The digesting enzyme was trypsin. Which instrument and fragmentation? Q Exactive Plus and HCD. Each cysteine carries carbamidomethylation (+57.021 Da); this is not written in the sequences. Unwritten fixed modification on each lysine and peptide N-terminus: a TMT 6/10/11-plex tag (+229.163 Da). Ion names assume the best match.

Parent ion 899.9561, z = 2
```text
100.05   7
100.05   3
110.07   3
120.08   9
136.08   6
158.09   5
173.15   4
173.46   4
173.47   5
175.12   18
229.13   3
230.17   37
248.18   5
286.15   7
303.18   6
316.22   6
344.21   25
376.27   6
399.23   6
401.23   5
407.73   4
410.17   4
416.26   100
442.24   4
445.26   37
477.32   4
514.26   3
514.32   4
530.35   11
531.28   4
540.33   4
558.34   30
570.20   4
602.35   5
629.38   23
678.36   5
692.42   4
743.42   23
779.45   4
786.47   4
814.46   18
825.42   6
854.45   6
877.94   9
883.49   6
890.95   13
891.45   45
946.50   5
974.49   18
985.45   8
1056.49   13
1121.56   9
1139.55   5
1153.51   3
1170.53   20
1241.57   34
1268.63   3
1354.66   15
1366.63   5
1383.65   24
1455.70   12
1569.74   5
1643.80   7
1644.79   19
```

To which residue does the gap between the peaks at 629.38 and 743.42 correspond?
A residue mass of 114.04, that of asparagine (N), matches the observed gap of 114.04.

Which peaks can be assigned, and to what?
175.12: y1 +R
303.18: y3 +GA
416.26: y4 +L
531.28: y5 +D
678.36: y6 +F
825.42: y7 +F
985.45: y8 +C
1056.49: y9 +A
1170.53: y10 +N
1241.57: y11 +A
1354.66: y12 +I
1455.70: y13 +T
344.21: b1 +N
445.26: b2 +T
558.34: b3 +I
629.38: b4 +A
743.42: b5 +N
814.46: b6 +A
974.49: b7 +C
1121.56: b8 +F
1268.63: b9 +F
1383.65: b10 +D
158.09: y1-NH3
229.13: y2-NH3
286.15: y3-NH3
399.23: y4-NH3
514.26: y5-NH3
1153.51: y10-NH3
540.33: b3-H2O
1366.63: b10-NH3
316.22: a1
530.35: a3
786.47: a6
946.50: a7
890.95: prec-H2O^2
891.45: prec-NH3^2
410.17: FFD internal
570.20: CFFD internal
120.08: Imm-F
230.17: intact tag

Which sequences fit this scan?
NTIANACFFDLGAR
ID confidence: very high, 99%
Alternatives: nothing close

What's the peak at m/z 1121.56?
The ion b8 gives the peak at m/z 1121.56; it corresponds to the first 8 residues (NTIANACF), charge 1+.

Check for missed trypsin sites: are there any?
None were missed.

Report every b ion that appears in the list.
b1, b2, b3, b4, b5, b6, b7, b8, b9 and b10.

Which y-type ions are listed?
y1, y3, y4, y5, y6, y7, y8, y9, y10, y11, y12 and y13.